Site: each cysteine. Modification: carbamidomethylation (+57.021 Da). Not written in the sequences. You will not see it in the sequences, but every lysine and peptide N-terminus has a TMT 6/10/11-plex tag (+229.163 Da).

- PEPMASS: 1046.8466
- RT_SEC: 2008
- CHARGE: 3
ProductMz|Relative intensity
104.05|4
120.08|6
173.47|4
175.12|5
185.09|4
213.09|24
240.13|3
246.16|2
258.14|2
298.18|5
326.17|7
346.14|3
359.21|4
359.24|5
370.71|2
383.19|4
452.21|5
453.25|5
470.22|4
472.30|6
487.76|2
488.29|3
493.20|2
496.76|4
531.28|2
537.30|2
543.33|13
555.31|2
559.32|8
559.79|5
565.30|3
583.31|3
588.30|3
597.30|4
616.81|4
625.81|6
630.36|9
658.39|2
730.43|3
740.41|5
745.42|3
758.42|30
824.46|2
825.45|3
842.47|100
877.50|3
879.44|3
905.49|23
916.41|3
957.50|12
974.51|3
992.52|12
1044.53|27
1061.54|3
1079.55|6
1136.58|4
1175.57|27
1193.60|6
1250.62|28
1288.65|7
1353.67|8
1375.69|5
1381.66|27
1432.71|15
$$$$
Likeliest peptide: ELASQFSSGGGMPDIGSLMSDPSVAELAR, 99%
Modified residues: only the fixed ones; Chemical formula: C130[13C]4H217N34[15N]O47S2; Theoretical neutral mass: 3137.5212 Da; Precursor error: -1.0 ppm; Intensity explained: 88%; Bonds covered: 26 of 28; Source protein: Small glutamine-rich tetratricopeptide repeat-containing protein 2-like protein (CTHT_0031300, G0S4K2); Protein positions: 318-346; Species: Chaetomium thermophilum; Precursor neutral mass: 3137.518 Da; Residues the ladder does not order: P13-I15
Labelled peaks:
- imm. M, 104.05
- imm. F, 120.08
- y1, 175.12
- internal-PS, 185.09
- internal-PD, 213.09
- internal-IGS-18, 240.13
- y2, 246.16
- internal-IGS, 258.14
- internal-PDI, 326.17
- b1, 359.21
- y3, 359.24
- internal-PDIG, 383.19
- internal-PDIGS, 470.22
- b2, 472.30
- y4, 488.29
- b3, 543.33
- y5, 559.32
- internal-PDIGSL, 583.31
- b4, 630.36
- y6, 658.39
- a5, 730.43
- b5-18, 740.41
- y7, 745.42
- b5, 758.42
- y8-18, 824.46
- y8-17, 825.45
- y8, 842.47
- a6, 877.50
- y17^2, 879.44
- b6, 905.49
- y9, 957.50
- b7-18, 974.51
- b7, 992.52
- y10, 1044.53
- b8-18, 1061.54
- b8, 1079.55
- b9, 1136.58
- y11, 1175.57
- b10, 1193.60
- b11, 1250.62
- y12, 1288.65
- a12, 1353.67
- y13, 1375.69
- b12, 1381.66
- y14, 1432.71

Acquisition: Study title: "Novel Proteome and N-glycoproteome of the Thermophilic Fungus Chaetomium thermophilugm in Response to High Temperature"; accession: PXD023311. The biological material was derived from Thermochaetoides thermophila. Recorded for this sample: strain: CGMCC 3.17990; material: mycelium; medium: CCM medium; time: 3 days growth; temperature: 30, 50 and 55 °C mixed in one TMT set; fraction: 4. Proteolysis: trypsin. Fragmentation: HCD; instrument: Q Exactive Plus.